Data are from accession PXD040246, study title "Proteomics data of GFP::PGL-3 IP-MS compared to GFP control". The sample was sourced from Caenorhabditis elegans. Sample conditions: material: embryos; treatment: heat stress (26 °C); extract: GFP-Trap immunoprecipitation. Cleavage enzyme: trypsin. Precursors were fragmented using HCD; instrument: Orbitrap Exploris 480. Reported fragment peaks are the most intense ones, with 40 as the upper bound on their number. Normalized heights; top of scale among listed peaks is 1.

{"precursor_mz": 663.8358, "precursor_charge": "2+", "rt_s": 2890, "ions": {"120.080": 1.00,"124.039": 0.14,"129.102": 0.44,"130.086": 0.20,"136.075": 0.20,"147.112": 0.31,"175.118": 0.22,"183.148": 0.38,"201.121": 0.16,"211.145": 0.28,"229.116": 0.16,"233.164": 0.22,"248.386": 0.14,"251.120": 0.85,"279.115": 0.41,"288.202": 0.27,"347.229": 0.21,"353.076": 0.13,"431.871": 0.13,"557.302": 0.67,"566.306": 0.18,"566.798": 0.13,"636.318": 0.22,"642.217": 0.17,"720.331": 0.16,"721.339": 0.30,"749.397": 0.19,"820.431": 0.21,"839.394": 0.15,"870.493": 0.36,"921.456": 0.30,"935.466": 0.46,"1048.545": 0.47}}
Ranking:
1. MFIDAISSDISK: 0.99
Molecular formula: C58H95N13O20S | Precursor error: +2.5 ppm | Matched intensity: 54% | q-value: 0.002 | Protein: Kinetochore-associated protein rod-1 (rod-1, Q20849) | Taxon: Caenorhabditis elegans | Measured neutral mass: 1325.657 Da | Order not fixed by the main ion series: M1-F2, S7-D9, I10-S11
Assignments: 120.08 [imm(F)] | 251.12 [a2] | 1048.55 [y10] | 935.47 [y9] | 129.10 [y1-18] | 279.12 [b2] | 147.11 [y1] | 636.32 [y6] | 820.43 [y8] | 347.23 [y3] | 130.09 [y1-17] | 749.40 [y7] | 229.12 [internal ID] | 201.12 [internal IS]